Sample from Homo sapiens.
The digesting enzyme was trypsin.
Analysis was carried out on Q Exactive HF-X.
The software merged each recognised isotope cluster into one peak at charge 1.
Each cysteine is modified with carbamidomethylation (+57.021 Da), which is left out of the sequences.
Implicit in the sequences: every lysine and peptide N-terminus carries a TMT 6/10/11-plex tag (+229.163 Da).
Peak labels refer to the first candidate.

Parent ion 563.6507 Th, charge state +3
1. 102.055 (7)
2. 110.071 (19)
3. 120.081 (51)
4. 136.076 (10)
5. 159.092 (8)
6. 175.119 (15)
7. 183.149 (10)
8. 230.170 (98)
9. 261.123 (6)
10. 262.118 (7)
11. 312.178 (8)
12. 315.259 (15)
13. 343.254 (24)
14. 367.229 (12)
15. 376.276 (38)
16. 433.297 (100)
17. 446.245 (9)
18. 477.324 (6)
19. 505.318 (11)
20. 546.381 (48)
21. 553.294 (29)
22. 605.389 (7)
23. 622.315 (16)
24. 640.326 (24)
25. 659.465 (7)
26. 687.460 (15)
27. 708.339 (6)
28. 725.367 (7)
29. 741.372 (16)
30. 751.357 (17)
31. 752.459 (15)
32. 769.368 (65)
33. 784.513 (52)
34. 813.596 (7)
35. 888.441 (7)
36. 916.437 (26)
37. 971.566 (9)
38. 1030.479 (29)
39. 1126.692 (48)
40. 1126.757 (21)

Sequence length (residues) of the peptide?
Length: 11 residues.

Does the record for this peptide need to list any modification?
Negative.

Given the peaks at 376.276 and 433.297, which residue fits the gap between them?
Subtraction gives 57.021, which matches the residue mass of glycine (G) (57.021).

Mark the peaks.
376.276 [y1 +K]; 433.297 [y2 +G]; 546.381 [y3 +L]; 659.465 [y4 +L]; 367.229 [b1 +H]; 553.294 [b3 +GE]; 640.326 [b4 +S]; 769.368 [b5 +E]; 916.437 [b6 +F]; 1030.479 [b7 +N]; 622.315 [b4-H2O]; 751.357 [b5-H2O]; 741.372 [a5]; 888.441 [a6]; 262.118 [int(FN)]; 102.055 [immonium E]; 110.071 [immonium H]; 120.081 [immonium F]; 230.170 [tag ion]

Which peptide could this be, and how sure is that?
HGESEFNLLGK
Certainty: very high